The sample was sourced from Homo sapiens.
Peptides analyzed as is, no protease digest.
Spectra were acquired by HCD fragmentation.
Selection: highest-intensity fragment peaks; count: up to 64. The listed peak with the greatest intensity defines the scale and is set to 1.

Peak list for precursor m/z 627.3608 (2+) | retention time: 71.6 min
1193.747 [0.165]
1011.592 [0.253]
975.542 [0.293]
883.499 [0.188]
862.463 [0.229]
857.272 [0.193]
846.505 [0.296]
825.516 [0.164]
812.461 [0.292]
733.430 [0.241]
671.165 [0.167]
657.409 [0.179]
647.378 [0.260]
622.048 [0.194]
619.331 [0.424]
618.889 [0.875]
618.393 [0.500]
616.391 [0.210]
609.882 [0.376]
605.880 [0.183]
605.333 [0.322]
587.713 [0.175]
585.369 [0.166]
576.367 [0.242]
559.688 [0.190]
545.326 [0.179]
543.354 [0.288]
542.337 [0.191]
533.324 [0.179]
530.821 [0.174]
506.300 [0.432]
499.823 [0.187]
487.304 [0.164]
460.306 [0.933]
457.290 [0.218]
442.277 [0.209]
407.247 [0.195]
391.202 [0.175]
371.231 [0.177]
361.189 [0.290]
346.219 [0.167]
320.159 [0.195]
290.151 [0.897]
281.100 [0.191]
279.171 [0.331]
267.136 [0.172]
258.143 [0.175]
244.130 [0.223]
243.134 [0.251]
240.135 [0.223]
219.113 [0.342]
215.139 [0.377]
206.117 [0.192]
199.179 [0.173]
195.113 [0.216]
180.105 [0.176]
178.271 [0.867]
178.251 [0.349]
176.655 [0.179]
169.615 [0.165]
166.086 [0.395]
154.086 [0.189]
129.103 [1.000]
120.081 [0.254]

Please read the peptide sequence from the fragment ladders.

The precursor at m/z 627.3608 with charge 2+ has a neutral mass of 1252.707 Da.

The y series goes from the C-terminus, and its starting value is water plus a proton (19.018):
y1 166.086: +147.068 = F
y2 279.171: +113.085 = L/I
y ion 812.461: +533.290 = a gap, not read here
y ion 883.499: +71.038 = A
y ion 1011.592: +128.093 = K
End of the y ladder to MH+: 242.12 = a gap (could be E + L/I, or K + N, in either order)

Here is the b series, read from the N-terminus and starting from a proton (1.007):
b2 243.134: +242.127 = a gap (could be E + L/I, or K + N, in either order)
b3 371.231: +128.097 = K
b5 605.333: +234.102 = a gap (could be A + Y, or F + S, or H + P, in either order)
b7 862.463: +257.130 = a gap (could be A + W, or E + K, or R + T, in either order)
b8 975.542: +113.079 = L/I
Whole peptide (MH+, less water) minus the last b ion: 260.16 = a gap (could be F + L/I, in either order)

Across the two ladders, b 605.333 to the complement of y 812.461: 163.07 = Y

Result: [gap 242.127]KAY[gap 257.130]LLF, incomplete where a mass is shown. Leu and Ile weigh the same, so both are written L.

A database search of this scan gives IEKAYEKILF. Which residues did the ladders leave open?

242.127: IE, 242.127 by calculation
257.130: EK, 257.138 by calculation
Its calculated mass is 1252.707 Da, and the precursor gives 1252.707.

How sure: 99%
Annotated peaks: 120.081 (immonium F), 166.086 (y1), 215.139 (a2), 243.134 (b2), 279.171 (y2), 371.231 (b3), 506.300 (y8++), 605.333 (b5), 812.461 (y6), 862.463 (b7), 883.499 (y7), 975.542 (b8), 1011.592 (y8)